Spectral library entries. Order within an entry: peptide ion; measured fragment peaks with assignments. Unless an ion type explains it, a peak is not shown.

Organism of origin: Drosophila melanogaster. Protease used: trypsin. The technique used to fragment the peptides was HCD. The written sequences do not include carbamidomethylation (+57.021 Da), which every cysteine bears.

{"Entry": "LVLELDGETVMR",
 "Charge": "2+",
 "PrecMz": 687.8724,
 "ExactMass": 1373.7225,
 "mz": [102.056, 104.054, 175.120, 185.166, 201.125, 213.161, 215.140, 225.124, 229.119, 243.135, 306.161, 326.245, 342.204, 356.219, 405.230, 427.292, 455.289, 471.247, 506.277, 635.323, 692.343, 807.370, 902.446, 920.455, 1031.485, 1049.498, 1162.582, 1261.650],
 "ab": [5, 7, 21, 100, 3, 91, 32, 4, 6, 49, 6, 16, 9, 9, 5, 6, 15, 4, 17, 7, 70, 77, 4, 96, 9, 66, 84, 4],
 "annotation": ["imm. E", "imm. M", "y1", "a2", "internal TV", "b2", "internal LE-CO", "internal LE-H2O", "internal LD", "internal LE", "y2", "b3", "internal VLE", "internal LEL", "y3", "a4", "b4", "internal LELD", "y4", "y5", "y6", "y7", "y8-H2O", "y8", "y9-H2O", "y9", "y10", "y11"]}
ID confidence: 99%

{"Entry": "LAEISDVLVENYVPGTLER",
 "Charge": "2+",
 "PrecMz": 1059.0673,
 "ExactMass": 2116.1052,
 "mz": [136.076, 157.134, 175.120, 185.129, 197.129, 201.088, 201.124, 215.140, 243.134, 302.135, 314.172, 399.262, 401.205, 415.220, 417.247, 427.256, 514.290, 575.315, 611.308, 629.317, 655.345, 672.371, 700.389, 710.372, 728.386, 771.441, 823.460, 841.469, 934.508, 1048.547, 1159.585, 1160.571, 1177.589, 1259.632, 1276.658, 1346.691, 1389.743, 1488.801, 1603.840, 1690.858, 1691.864],
 "ab": [2, 3, 8, 12, 2, 4, 2, 2, 2, 3, 21, 4, 3, 5, 3, 7, 4, 5, 3, 6, 5, 100, 4, 5, 13, 16, 3, 6, 7, 19, 4, 2, 41, 2, 31, 3, 32, 5, 4, 5, 6],
 "annotation": ["imm. Y", "a2", "y1", "b2", "internal VP", "internal AE", "internal IS", "internal TL", "internal EI", "internal SDV", "b3", "a4", "internal AEIS", "internal ISDV", "y3", "b4", "b5", "y5", "b6-H2O", "b6", "y6-NH3", "y6", "a7", "b7-H2O", "b7", "y7", "b8-H2O", "b8", "y8", "y9", "y10-H2O", "y10-NH3", "y10", "y11-NH3", "y11", "b12", "y12", "y13", "y14", "y15", "y15+i"]}
ID confidence: 99%

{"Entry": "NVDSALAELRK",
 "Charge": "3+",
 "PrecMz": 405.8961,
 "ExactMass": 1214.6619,
 "mz": [102.056, 129.103, 130.087, 147.113, 186.125, 214.119, 256.094, 274.104, 365.236, 387.189, 400.755, 416.299, 501.784, 545.343, 582.290, 616.381, 729.466, 800.502],
 "ab": [16, 39, 14, 23, 76, 13, 31, 17, 11, 8, 6, 32, 14, 44, 6, 100, 34, 12],
 "annotation": ["imm. E", "y1-H2O", "y1-NH3", "y1", "a2", "b2", "internal DSA-H2O", "internal DSA", "y6²⁺", "internal DSAL", "y7²⁺", "y3", "y9²⁺", "y4", "b6-H2O", "y5", "y6", "y7"]}
ID confidence: 99%